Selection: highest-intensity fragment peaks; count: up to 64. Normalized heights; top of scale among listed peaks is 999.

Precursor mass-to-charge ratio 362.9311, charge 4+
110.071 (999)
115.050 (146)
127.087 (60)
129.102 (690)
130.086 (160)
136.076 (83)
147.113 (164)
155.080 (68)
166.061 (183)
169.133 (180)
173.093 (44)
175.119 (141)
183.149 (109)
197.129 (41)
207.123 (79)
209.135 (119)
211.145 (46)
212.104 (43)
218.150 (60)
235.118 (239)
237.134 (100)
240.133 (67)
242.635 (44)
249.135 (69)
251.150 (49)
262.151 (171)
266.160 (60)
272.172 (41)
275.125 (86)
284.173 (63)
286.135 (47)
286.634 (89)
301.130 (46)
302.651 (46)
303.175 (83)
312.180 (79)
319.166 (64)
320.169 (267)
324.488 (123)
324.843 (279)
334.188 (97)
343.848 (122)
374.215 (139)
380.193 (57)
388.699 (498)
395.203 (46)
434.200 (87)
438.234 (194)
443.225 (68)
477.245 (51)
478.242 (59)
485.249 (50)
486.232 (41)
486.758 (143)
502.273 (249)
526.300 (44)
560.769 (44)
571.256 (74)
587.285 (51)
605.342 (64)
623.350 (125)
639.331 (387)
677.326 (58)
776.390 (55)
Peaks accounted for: 147.113: y1; 218.150: y2; 677.326: y6; 560.769: y10²⁺; 129.102: y1-H2O; 130.086: y1-NH3; 173.093: a2
Best hit: AEKADEKAQEMAK
How sure: high
Modified residues: none
Matched intensity: 15%
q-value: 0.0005
Measured neutral mass: 1447.695 Da
Order not shown by the fragments: A1-K3, A4-K7, A8-M11

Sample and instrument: The sample originates from Mus musculus. Protease used: trypsin. Fragmentation by HCD; spectra measured on Orbitrap Exploris 480.